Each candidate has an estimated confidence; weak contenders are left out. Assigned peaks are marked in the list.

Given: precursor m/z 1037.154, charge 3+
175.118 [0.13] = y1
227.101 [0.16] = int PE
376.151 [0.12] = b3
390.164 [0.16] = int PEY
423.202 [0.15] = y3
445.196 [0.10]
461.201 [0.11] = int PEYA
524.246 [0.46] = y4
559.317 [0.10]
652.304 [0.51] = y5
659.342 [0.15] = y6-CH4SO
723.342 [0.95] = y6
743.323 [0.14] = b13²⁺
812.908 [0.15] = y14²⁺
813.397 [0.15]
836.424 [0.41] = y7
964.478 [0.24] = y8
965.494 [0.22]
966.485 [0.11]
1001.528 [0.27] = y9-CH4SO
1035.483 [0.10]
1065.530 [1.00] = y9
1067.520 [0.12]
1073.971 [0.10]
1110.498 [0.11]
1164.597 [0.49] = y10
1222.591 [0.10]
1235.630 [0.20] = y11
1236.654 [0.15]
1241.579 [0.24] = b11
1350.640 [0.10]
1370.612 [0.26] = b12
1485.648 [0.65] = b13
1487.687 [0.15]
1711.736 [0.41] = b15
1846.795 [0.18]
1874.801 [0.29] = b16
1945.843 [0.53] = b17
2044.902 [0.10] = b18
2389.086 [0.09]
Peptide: IM[Oxidation]DPYKASYGVEDPEYAVTQLAQTTM[Oxidation]R (confidence 99%)
Mods: oxidation on M2 and oxidation on M26 | Share of listed intensity explained: 81% | Bonds covered: 15 of 26 | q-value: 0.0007 | Neutral mass: 3108.440 Da | Residues whose order the peaks leave open: I1-D3, P4-V11, P14-E15, T25-M26

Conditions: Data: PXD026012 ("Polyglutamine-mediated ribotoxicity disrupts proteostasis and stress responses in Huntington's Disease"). The study covers Homo sapiens and Mus musculus. Sample details: method: HCD, Orbitrap MS/MS peak list (MaxQuant). Digested with trypsin. Charge deconvolution was applied to those fragments whose charge was readable.